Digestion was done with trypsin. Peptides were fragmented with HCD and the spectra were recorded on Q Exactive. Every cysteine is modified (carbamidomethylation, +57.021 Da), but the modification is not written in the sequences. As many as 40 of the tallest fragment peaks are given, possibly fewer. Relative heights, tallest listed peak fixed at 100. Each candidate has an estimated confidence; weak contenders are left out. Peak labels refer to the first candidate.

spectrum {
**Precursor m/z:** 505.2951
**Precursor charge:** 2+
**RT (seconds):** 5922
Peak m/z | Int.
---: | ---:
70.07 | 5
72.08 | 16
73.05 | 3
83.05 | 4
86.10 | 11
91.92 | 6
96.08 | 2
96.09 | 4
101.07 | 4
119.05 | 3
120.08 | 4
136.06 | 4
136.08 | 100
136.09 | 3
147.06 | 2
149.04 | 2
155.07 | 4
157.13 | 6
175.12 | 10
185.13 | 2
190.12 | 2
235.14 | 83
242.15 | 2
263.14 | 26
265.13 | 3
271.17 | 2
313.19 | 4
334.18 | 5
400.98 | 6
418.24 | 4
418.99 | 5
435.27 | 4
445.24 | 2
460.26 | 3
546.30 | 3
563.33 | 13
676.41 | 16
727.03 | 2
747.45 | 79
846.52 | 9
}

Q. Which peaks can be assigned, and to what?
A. 175.12 is y1; 435.27 is y3; 563.33 is y4; 676.41 is y5; 747.45 is y6; 846.52 is y7; 263.14 is b2; 334.18 is b3; 271.17 is y2-NH3; 418.24 is y3-NH3; 546.30 is y4-NH3; 235.14 is a2; 157.13 is int AL-CO; 185.13 is int AL; 242.15 is int LQ; 313.19 is int ALQ; 460.26 is int ALQF; 72.08 is Imm-V; 86.10 is Imm-L/I; 101.07 is Imm-Q; 120.08 is Imm-F; 136.08 is Imm-Y

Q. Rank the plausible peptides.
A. YVALQFLR
Estimated confidence: 0.99